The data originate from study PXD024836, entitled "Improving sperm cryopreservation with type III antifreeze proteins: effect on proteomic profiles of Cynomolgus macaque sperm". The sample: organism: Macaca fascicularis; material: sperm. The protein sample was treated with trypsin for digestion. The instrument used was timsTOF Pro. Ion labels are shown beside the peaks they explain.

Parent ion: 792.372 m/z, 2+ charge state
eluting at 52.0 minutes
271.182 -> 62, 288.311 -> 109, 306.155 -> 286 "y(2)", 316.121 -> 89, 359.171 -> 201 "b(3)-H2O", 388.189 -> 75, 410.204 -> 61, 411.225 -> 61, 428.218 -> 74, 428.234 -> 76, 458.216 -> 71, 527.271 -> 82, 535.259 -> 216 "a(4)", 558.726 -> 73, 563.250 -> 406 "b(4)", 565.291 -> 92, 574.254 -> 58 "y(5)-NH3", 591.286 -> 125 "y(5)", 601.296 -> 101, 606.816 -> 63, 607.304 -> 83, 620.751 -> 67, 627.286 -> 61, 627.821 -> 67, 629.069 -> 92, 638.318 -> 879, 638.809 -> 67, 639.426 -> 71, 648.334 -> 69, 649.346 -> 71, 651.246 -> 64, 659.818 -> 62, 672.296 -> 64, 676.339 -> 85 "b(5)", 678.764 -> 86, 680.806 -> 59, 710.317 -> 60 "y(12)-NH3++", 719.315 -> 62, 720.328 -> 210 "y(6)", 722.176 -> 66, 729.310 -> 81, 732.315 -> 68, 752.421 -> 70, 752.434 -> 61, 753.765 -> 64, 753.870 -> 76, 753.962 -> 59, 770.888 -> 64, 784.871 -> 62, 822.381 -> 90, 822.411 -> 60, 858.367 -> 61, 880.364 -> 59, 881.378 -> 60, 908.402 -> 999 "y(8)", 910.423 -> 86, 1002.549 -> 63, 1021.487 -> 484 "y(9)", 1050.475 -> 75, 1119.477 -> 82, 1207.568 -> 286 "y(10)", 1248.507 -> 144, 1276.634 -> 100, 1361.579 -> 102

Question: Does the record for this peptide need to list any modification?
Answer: Modifications to report: none.

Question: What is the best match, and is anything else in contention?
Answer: FTQWISTEVADMR
Chance of being right: 99%
Close rivals: -

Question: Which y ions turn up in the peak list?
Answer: y2, y5, y6, y8, y9 and y10.